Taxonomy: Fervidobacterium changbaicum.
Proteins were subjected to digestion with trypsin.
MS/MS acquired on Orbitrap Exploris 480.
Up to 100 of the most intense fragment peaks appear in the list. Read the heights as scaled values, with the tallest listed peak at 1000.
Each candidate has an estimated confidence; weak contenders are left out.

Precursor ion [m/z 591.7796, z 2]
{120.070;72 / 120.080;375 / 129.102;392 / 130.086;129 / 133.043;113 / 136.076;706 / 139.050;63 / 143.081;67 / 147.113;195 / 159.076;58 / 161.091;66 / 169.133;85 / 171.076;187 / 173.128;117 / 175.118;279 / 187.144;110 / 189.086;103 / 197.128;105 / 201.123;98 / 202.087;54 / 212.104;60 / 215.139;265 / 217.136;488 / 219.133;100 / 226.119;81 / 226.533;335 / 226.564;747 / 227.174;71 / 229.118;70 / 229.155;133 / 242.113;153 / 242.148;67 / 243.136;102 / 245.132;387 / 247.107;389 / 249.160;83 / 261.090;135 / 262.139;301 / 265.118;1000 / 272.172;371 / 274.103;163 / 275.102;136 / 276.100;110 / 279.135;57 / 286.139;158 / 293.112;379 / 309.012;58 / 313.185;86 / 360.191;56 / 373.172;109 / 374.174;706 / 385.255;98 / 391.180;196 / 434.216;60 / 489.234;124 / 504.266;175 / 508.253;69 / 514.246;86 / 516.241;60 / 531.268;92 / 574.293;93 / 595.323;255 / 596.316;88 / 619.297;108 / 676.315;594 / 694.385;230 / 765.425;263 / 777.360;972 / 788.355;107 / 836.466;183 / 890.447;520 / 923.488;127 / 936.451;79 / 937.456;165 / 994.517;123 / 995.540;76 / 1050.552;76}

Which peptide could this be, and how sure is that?
EYLTGDLEDK
P(correct): 99%
Next best: none close

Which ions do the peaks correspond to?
{"265.12": "a2", "777.36": "y7", "136.08": "immonium Y", "676.32": "y6", "890.45": "y8", "129.10": "y1-H2O", "293.11": "b2", "262.14": "y2", "391.18": "y3", "147.11": "y1", "504.27": "y4", "274.10": "internal TGD", "286.14": "internal GDL", "275.10": "b2-H2O", "130.09": "y1-NH3", "489.23": "b4-H2O", "373.17": "y3-H2O", "619.30": "y5"}

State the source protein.
Peptide ABC transporter ATP-binding protein (CBS1_10015, A0ABX5QU85), residues 148 to 157.

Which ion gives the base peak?
Peak m/z 265.118 -> a2: the first 2 residues (EY), charge 1+, minus CO.

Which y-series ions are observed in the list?
y1, y2, y3, y4, y5, y6, y7 and y8.

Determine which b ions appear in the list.
b2.